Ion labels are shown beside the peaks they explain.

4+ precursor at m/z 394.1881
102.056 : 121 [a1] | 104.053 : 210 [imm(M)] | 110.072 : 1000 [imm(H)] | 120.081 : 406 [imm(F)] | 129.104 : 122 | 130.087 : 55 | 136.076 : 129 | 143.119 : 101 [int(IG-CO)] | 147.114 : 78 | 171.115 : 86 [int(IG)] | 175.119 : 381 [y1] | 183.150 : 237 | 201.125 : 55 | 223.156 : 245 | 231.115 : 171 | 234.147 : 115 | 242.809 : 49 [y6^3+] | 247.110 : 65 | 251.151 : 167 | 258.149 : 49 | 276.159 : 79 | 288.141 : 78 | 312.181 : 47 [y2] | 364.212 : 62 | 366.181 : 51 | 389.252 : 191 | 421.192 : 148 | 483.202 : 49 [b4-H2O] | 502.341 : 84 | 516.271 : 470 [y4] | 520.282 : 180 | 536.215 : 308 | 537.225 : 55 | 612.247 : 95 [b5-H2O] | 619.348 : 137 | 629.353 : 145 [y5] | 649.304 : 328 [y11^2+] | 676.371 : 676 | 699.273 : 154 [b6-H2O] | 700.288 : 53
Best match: EFSHESMPIGFHR (confidence 99%)
Mods: none
Bonds covered: 6 of 12
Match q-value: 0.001
Observed mass: 1572.723 Da

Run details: Species sampled: Saccharomyces cerevisiae. The study screens AMPylated (and phosphorylated) proteins in yeast mitochondria from wild-type cells and cells lacking the SelO-family AMPylase Fmp40. Percoll-purified mitochondria from both strains were analysed label-free, alongside Trx3-myc pull-downs from both backgrounds. A role for Atp16 serine 29 modification in ATP synthase coupling was then tested with point mutants. The sample: material: mitochondria; genotype: wild type; method: Orbitrap Exploris 480, DDA positive mode. Proteolysis: trypsin. Fragmentation method: HCD.